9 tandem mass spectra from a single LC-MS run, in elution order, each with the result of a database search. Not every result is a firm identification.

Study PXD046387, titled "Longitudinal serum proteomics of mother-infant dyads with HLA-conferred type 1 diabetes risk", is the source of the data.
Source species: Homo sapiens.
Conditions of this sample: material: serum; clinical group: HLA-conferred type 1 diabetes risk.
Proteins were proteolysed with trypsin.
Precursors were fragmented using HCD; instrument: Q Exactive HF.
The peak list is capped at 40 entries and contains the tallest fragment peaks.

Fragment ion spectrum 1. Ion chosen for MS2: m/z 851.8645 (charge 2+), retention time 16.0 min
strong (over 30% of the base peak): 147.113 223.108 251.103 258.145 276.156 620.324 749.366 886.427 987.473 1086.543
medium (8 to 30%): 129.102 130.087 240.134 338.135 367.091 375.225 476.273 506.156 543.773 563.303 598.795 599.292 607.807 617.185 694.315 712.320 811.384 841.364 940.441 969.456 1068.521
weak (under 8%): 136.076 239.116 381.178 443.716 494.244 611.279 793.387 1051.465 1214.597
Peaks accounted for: 129.102 = y1-H2O, 130.087 = y1-NH3, 136.076 = imm. Y, 147.113 = y1, 223.108 = a2, 239.116 = int(TH), 251.103 = b2, 258.145 = y2-H2O, 276.156 = y2, 338.135 = b3, 367.091 = int(SC(triox)Q), 375.225 = y3, 443.716 = y8^2+, 476.273 = y4, 494.244 = y9^2+, 543.773 = y10^2+, 563.303 = y5, 598.795 = y11-H2O^2+, 599.292 = y11-NH3^2+, 607.807 = y11^2+, 617.185 = b5, 620.324 = y6, 749.366 = y7, 886.427 = y8, 969.456 = y9-H2O, 987.473 = y9, 1068.521 = y10-H2O, 1086.543 = y10, 1214.597 = y11
Candidates, best first:
1. SYSC(triox)QVTHEGSTVEK 0.90
Monoisotopic mass: 1701.7152 Da | Precursor error: -0.4 ppm | Stretches of unproven order: S1-Y2

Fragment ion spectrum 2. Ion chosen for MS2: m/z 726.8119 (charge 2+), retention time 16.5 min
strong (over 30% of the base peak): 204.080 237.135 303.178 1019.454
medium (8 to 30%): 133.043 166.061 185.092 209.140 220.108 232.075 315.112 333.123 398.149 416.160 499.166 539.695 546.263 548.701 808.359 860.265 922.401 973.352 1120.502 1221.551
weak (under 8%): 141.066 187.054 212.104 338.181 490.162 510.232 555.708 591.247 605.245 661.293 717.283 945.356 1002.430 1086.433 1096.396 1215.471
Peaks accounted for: 133.043 = a1, 204.080 = a2, 212.104 = int(PN), 232.075 = b2, 303.178 = y2, 315.112 = b3-H2O, 333.123 = b3, 416.160 = b4-H2O, 510.232 = y8^2+, 546.263 = y4, 661.293 = y5, 717.283 = int(PNFDQD), 808.359 = y6, 922.401 = y7, 1002.430 = y8-NH3, 1019.454 = y8, 1120.502 = y9, 1221.551 = y10
Candidates, best first:
1. C(cam)ATTPNFDQDQR 0.99
Monoisotopic mass: 1451.6099 Da | Precursor error: -0.5 ppm | Stretches of unproven order: C1-A2, Q9-D10, Q11-R12

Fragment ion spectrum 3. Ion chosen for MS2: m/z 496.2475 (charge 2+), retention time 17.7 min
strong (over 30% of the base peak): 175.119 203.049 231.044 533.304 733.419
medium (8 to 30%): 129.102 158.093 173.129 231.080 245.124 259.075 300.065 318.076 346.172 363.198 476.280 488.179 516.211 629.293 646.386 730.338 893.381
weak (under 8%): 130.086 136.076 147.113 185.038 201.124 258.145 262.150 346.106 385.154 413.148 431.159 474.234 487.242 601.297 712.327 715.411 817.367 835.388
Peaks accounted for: 158.093 = y1-NH3, 173.129 = int(SL-CO), 175.119 = y1, 201.124 = int(SL), 231.080 = a2, 245.124 = y2-NH3, 258.145 = int(SLG), 259.075 = b2, 262.150 = y2, 346.106 = b3, 346.172 = y3-NH3, 363.198 = y3, 476.280 = y4, 487.242 = prec-H2O^2+, 516.211 = b5, 533.304 = y5, 601.297 = a6, 629.293 = b6, 646.386 = y6, 712.327 = b7-H2O, 715.411 = y7-H2O, 730.338 = b7, 733.419 = y7, 817.367 = b8
Candidates, best first:
1. M(ox)E(-h2o)SLGITSR 0.90
Monoisotopic mass: 990.4804 Da | Precursor error: +0.0 ppm | Stretches of unproven order: M1-E2

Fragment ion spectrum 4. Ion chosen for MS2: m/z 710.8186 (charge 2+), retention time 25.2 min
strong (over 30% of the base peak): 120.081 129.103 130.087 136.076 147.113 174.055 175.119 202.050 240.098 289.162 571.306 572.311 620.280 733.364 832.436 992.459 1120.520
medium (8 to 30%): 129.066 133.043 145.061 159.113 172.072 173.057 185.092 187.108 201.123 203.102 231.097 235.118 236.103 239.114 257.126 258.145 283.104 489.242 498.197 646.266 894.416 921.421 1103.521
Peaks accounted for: 133.043 = imm. C(cam), 145.061 = a1, 173.057 = b1, 175.119 = y1, 283.104 = b2-H2O, 289.162 = y2, 489.242 = y4, 620.280 = y5, 733.364 = y6, 832.436 = y7, 992.459 = y8, 1120.520 = y9
Candidates, best first:
1. (carb)-EQQC(cam)VIMAENR 0.90
Monoisotopic mass: 1419.6235 Da | Precursor error: -0.6 ppm | Stretches of unproven order: A8-E9

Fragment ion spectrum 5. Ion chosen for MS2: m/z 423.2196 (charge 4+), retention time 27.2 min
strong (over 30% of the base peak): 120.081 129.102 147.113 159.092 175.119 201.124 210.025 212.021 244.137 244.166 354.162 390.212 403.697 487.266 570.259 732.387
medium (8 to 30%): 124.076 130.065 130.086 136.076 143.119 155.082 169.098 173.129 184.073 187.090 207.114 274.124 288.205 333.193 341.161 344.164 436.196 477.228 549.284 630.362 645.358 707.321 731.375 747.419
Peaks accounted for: 120.081 = imm. F, 129.102 = y1-H2O, 130.086 = y1-NH3, 147.113 = y1, 155.082 = int(PG), 159.092 = imm. W, 244.137 = y4^2+, 333.193 = y2, 341.161 = int(PGW), 344.164 = b3, 354.162 = b6^2+, 390.212 = y3, 403.697 = b7^2+, 477.228 = b8^2+, 487.266 = y4, 570.259 = b5, 707.321 = b6
Candidates, best first:
1. M(ox)LT(-h2o)PEHVFIHPGWK 0.65
2. M(ox)LTPE(-h2o)HVFIHPGWK 0.20
3. another sequence or form 0.15

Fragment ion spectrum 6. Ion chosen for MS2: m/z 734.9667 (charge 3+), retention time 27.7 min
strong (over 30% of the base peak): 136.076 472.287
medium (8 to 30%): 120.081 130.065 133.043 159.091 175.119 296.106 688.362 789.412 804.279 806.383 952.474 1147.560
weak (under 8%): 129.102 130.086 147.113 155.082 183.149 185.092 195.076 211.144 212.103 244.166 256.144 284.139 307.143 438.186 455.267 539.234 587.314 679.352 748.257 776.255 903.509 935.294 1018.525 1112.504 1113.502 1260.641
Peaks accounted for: 120.081 = imm. F, 129.102 = y1-H2O, 130.086 = y1-NH3, 133.043 = imm. C(cam), 136.076 = imm. Y, 147.113 = y1, 307.143 = y2, 438.186 = y3, 539.234 = y4, 804.279 = b7, 806.383 = y7
Candidates, best first:
1. MHSM(ox)N(-nh3)GFMYGNQPGLTMC(cam)K 0.20
2. M(ox)HSMN(-nh3)GFMYGNQPGLTMC(cam)K 0.15
3. another sequence or form 0.65

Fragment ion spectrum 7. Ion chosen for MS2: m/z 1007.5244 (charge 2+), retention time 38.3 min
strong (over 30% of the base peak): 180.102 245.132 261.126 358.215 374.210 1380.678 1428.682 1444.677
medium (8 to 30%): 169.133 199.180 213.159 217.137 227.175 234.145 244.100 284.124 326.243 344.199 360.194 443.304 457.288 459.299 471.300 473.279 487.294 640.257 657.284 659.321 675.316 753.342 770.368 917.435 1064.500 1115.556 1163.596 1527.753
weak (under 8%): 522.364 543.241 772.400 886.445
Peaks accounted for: 234.145 = y2, 261.126 = b2, 326.243 = int(IIV), 374.210 = b3, 459.299 = a4, 473.279 = int(M(ox)IIV), 487.294 = b4, 522.364 = b5-CH4SO, 543.241 = int(PTDTQ), 657.284 = int(PTDTQN), 659.321 = y5, 772.400 = y6, 886.445 = y7, 1115.556 = y9, 1428.682 = y12, 1527.753 = y13
Candidates, best first:
1. LM(ox)IIVPTDTQNIFFMSK 0.99
Monoisotopic mass: 2013.0315 Da | Precursor error: +1.4 ppm | Stretches of unproven order: L1-M2, P6-D8, T9-Q10, F13-M15, S16-K17

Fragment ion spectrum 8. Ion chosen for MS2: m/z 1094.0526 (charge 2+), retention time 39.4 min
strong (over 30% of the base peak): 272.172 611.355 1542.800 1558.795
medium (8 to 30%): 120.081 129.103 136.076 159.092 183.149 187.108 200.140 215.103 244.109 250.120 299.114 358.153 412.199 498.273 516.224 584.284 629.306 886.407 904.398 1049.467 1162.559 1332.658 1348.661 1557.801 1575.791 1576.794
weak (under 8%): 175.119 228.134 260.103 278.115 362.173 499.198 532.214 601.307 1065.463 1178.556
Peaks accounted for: 136.076 = imm. Y, 159.092 = imm. W, 175.119 = y1, 200.140 = int(NI-CO), 228.134 = int(NI), 244.109 = int(GW), 272.172 = y2, 358.153 = int(GWN), 498.273 = y4, 499.198 = b5-NH3, 516.224 = b5, 601.307 = a6, 611.355 = y5, 629.306 = b6, 886.407 = y7, 1049.467 = y8, 1162.559 = y9, 1332.658 = y11, 1558.795 = y13
Candidates, best first:
1. SAGWNIP(ox)IGLLYC(cam)DLPEPR 0.65
2. another sequence or form 0.35

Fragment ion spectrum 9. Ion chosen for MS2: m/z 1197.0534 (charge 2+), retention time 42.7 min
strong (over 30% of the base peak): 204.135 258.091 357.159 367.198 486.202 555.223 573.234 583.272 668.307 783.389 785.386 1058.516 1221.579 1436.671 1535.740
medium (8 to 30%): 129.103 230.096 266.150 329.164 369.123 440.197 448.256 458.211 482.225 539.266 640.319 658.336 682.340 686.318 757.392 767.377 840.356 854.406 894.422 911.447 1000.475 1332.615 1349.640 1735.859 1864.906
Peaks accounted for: none made
Candidates, best first: not identified